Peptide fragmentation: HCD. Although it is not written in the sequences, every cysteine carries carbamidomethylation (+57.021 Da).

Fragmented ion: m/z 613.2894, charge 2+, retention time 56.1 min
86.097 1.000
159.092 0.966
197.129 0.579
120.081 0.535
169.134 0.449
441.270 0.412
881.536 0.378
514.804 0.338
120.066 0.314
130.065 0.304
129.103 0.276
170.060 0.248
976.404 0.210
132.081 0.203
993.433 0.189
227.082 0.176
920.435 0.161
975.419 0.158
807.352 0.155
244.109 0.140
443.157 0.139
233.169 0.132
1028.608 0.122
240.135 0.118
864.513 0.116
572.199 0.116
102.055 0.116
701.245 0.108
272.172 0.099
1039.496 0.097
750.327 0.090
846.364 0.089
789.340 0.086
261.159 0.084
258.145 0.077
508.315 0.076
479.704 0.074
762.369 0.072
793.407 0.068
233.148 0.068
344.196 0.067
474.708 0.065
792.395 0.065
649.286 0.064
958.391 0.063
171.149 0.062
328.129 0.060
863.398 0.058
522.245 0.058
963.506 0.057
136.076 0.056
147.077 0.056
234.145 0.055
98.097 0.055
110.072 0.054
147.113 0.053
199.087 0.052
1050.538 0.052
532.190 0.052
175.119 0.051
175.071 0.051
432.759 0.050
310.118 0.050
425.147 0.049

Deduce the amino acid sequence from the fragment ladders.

The precursor, m/z 613.2894 with charge state 2+, has neutral mass 1224.564 Da.

Starting from water plus a proton (19.018), the y series reads from the C-terminus:
y1 120.066: +101.048 = T
y2 233.148: +113.082 = L/I
y4 508.315: +275.167 = perhaps F + K (order unknown)
y? 1039.496: +531.181 = a stretch that the mass alone does not identify
The whole peptide (MH+) lies 186.08 above the last y ion, matching W

Series: b; read from: N-terminus; start: a proton (1.007):
b2 244.109: +243.102 = perhaps D + Q, or E + N, or G + W (order unknown)
b? 846.364: +602.255 = a stretch that the mass alone does not identify
b? 993.433: +147.069 = F
Remaining mass between the last b ion and MH+ - H2O: 214.13 = perhaps L/I + T (order unknown)

Between the cleavages of b 244.109 and y 1039.496, by the precursor mass: 57.03 = G
Between the cleavages of b 244.109 and y 508.315, by the precursor mass: 474.15 = a stretch that the mass alone does not identify
Between the cleavages of b 846.364 and y 508.315, by the precursor mass: 128.10 = K

The steps fix WG<gap 474.15>KFLT, where a mass stands for residues that they leave open. Leu and Ile weigh the same, so both are written L.

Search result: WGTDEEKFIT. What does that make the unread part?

474.15 Da is TDEE, whose residues add up to 474.160.
The peptide's calculated mass is 1224.566 Da.

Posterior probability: 99%
Assignments: 86.097 is immonium L/I; 102.055 is y_1-H2O; 120.066 is y_1; 120.081 is immonium F; 159.092 is immonium W; 233.148 is y_2; 244.109 is b_2; 508.315 is y_4; 846.364 is b_7; 975.419 is b_8-H2O; 976.404 is b_8-NH3; 993.433 is b_8; 1039.496 is y_9